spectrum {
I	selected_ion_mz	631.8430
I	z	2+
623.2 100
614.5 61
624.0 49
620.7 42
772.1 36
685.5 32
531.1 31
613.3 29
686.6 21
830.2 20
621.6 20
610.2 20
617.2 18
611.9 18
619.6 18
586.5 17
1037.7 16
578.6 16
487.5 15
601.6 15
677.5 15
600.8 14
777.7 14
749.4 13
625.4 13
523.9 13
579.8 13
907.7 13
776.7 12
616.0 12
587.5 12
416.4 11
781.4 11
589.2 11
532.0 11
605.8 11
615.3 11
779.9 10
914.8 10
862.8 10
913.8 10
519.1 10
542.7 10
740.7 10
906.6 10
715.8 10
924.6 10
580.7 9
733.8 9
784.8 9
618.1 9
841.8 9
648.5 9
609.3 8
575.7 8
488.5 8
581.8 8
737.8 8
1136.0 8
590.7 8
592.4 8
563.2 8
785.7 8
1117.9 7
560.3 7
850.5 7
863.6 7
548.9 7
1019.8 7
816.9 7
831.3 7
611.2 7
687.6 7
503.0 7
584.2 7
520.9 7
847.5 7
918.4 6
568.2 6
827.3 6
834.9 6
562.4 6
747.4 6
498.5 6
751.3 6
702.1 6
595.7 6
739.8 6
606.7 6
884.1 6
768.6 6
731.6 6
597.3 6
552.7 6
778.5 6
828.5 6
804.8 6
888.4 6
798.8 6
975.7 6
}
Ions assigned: 416.4 [y3], 487.5 [y4], 531.1 [y9(2+)], 586.5 [y5], 623.2 [precursor-H2O(2+)], 677.5 [b6], 685.5 [y6], 847.5 [b8], 913.8 [y8], 975.7 [b9]
Top candidate: TTM[Oxidation]EVVVAQLR, probability 0.99
Backbone bonds with an ion: 7 of 10; Measured neutral mass: 1261.671 Da; Stretches of unproven order: E4-V5, L10-R11

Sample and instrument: Species: Selaginella moellendorffii. Co-fractionation mass spectrometry of a native protein extract from the spike moss Selaginella moellendorffii to discover conserved protein complexes. One extract from green tissue was separated by size exclusion chromatography and by a triple-column ion exchange series, and each fraction was analysed by LC-MS/MS. Conditions of this sample: run type: fraction series; material: green tissue; extract: native protein extract, size exclusion chromatography; fraction: SEC fraction 06. Peptides were produced with trypsin as the protease. The mass spectrometer was Orbitrap Fusion Lumos. Fragments were measured at unit resolution, so match them within 0.5 m/z.